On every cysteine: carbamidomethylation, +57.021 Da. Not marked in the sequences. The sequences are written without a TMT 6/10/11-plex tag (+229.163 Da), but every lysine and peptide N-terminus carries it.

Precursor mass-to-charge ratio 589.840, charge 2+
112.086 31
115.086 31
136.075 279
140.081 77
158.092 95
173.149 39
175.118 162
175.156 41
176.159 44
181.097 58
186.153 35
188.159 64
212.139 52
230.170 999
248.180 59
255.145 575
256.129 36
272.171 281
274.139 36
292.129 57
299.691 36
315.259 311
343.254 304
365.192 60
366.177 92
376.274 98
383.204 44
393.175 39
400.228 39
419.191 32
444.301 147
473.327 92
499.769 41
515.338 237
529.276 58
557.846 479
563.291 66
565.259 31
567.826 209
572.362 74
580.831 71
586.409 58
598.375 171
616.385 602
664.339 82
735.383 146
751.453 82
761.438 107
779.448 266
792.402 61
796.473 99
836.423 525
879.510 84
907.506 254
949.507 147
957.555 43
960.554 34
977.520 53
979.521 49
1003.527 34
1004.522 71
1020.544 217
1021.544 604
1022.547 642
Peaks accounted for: y1 +R (175.118), y2 +P (272.171), y3 +Q (400.228), y4 +Y (563.291), y5 +T (664.339), y6 +A (735.383), y7 +T (836.423), b1 +I (343.254), b2 +T (444.301), b3 +A (515.338), b4 +T (616.385), b5 +Y (779.448), b6 +Q (907.506), y1-NH3 (158.092), y2-NH3 (255.145), y3-NH3 (383.204), b4-H2O (598.375), b5-H2O (761.438), a1 (315.259), a5 (751.453), a6 (879.510), prec-H2O^2 (580.831), int. TAT-H2O (256.129), int. TAT (274.139), int. YQ (292.129), int. TYQ (393.175), Imm-R-NH3 (112.086), Imm-Y (136.075), whole tag (230.170)
Possible peptides:
#1 ITATYQPR (prob. 0.99)
Modifications: only the fixed ones | Chemical formula: C50[13C]4H88N13[15N]O15 | Theoretical neutral mass: 1177.6658 Da | Share of listed intensity explained: 61% | Bond coverage: 7 of 7 | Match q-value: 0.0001 | Observed mass: 1177.665 Da | Order taken from the database: none

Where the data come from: The study covers Homo sapiens and Mus musculus. Experimental condition: method: TMT isobaric labelling, high pH reversed-phase fractionation, nanoLC-MS/MS DDA; fraction: fraction 11. Proteolysis: trypsin. Fragmentation | HCD.